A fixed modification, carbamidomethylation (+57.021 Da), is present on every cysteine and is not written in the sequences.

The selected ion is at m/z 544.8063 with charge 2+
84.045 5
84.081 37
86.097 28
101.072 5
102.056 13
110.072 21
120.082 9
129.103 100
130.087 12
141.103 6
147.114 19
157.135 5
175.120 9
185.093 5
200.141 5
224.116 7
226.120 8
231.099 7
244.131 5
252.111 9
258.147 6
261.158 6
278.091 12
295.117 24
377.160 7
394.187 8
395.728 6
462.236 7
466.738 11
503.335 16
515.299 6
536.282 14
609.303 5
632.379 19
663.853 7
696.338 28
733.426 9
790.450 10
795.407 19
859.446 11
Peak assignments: none made
Candidate sequences: none found

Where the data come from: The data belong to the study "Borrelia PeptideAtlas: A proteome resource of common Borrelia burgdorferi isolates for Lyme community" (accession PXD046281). Sampled organism(s): Borreliella burgdorferi. Recorded for this sample: run type: fraction series; strain: B31-5A4; extract: total proteome, high pH reversed-phase fractionation; fraction: fraction 11.